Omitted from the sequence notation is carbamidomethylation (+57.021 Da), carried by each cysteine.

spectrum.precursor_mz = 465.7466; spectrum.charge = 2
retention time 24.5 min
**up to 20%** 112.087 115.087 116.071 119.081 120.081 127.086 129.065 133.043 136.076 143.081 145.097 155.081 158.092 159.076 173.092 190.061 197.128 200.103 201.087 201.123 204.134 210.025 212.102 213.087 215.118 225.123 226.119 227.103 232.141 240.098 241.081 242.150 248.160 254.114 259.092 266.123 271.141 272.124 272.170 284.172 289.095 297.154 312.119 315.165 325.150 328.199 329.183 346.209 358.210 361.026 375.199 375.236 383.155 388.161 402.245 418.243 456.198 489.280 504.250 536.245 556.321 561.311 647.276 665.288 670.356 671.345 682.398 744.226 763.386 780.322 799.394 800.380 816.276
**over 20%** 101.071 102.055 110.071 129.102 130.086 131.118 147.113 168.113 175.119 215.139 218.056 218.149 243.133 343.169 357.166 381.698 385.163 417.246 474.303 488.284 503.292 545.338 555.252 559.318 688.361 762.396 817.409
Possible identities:
1) LQ[+0.9840]EAAAQAK, 99%
PTMs: deamidation on Q2
Molecular formula: C39H67N11O15
Calculated mass: 929.4818 Da
Bonds covered: 8 of 8
Organism: Homo sapiens
Order not shown by the fragments: none
Identified fragments: 147.113 (y1), 218.149 (y2), 346.209 (y3), 417.246 (y4), 488.284 (y5), 559.318 (y6), 688.361 (y7), 817.409 (y8), 243.133 (b2), 129.102 (y1-H2O), 130.086 (y1-NH3), 201.123 (y2-NH3), 328.199 (y3-H2O), 329.183 (y3-NH3), 670.356 (y7-H2O), 671.345 (y7-NH3), 799.394 (y8-H2O), 800.380 (y8-NH3), 225.123 (b2-H2O), 215.139 (a2), 254.114 (int(EAA-H2O)), 271.141 (int(AAQ)), 272.124 (int(EAA)), 101.071 (imm. Q), 102.055 (imm. E)

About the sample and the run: The sample is from Homo sapiens. Digestion was done with trypsin. Fragmentation mode: HCD.